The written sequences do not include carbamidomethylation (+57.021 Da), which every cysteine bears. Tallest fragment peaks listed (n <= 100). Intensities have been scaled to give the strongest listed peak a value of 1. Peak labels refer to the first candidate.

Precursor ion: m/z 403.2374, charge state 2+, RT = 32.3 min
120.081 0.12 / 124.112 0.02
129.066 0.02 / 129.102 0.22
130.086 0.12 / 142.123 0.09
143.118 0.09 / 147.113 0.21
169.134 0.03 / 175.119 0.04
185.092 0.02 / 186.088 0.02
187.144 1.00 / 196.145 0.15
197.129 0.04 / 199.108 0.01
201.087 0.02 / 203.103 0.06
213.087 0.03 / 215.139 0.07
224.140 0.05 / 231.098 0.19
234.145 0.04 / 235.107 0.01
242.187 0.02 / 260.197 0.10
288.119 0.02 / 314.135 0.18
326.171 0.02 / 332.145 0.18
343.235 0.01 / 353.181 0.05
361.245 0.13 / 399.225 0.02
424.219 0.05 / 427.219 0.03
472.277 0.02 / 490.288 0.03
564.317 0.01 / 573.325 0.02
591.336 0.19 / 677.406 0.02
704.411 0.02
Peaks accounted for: 129.102 y1-H2O, 130.086 y1-NH3, 147.113 y1, 187.144 a2, 197.129 b2-H2O, 203.103 internal-TE-CO, 213.087 internal-TE-H2O, 215.139 b2, 231.098 internal-TE, 242.187 y2-H2O, 260.197 y2, 314.135 internal-TET-H2O, 332.145 internal-TET, 343.235 y3-H2O, 361.245 y3, 427.219 b4-H2O, 472.277 y4-H2O, 490.288 y4, 573.325 y5-H2O, 591.336 y5
Shortlist:
1. TITETLK - very strong, 99%
Mods: none | Molecular formula: C35H64N8O13 | Theoretical neutral mass: 804.4593 Da | Precursor mass error: +1.2 ppm | Backbone bonds with an ion: 5 of 6 | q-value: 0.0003 | Organism: Treponema denticola | Observed mass: 804.460 Da | Order not fixed by the main ion series: T1-I2

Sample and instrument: Sampled organism(s): Treponema denticola ATCC 35405. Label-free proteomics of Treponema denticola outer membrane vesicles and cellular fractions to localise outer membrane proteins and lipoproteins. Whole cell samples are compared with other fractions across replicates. Recorded for this sample: strain: ATCC 35405. Peptides were produced with trypsin as the protease. Peptides were fragmented with HCD and the spectra were recorded on Q Exactive.